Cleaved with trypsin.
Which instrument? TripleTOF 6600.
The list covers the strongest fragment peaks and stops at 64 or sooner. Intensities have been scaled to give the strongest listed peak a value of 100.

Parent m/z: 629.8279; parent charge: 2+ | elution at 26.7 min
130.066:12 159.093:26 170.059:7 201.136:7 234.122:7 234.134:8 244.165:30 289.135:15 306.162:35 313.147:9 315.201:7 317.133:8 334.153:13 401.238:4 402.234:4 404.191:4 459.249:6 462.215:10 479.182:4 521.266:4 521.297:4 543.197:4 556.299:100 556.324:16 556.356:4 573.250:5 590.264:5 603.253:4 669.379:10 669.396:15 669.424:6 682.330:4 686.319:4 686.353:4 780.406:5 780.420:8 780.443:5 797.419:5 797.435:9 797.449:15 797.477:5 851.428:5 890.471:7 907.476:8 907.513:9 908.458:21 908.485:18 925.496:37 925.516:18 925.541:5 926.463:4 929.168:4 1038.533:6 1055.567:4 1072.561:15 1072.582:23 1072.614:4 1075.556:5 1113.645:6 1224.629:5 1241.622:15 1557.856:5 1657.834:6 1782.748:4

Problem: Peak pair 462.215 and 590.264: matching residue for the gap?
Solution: Here the gap is 128.049, a match for glutamine (Q) with its residue mass of 128.059.

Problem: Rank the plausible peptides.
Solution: WFQQLPGSAPK [secure]

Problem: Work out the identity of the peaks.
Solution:
- 244.17: y2
- 315.20: y3
- 402.23: y4
- 459.25: y5
- 556.30: y6
- 669.40: y7
- 797.45: y8
- 925.52: y9
- 1072.58: y10
- 334.15: b2
- 462.22: b3
- 590.26: b4
- 780.42: y8-NH3
- 907.51: y9-H2O
- 908.49: y9-NH3
- 1055.57: y10-NH3
- 573.25: b4-NH3
- 686.32: b5-NH3
- 926.46: b8-H2O
- 306.16: a2
- 313.15: internal-PGSA
- 404.19: internal-FQQ
- 159.09: Imm-W

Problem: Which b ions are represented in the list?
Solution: b2, b3 and b4.

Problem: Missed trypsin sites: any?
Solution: Zero.

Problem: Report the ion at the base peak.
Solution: m/z 556.299 is assigned as y6, that is, the last 6 residues (PGSAPK), charge 1+.

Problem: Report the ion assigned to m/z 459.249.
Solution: m/z 459.249 is y5: the last 5 residues (GSAPK), charge 1+.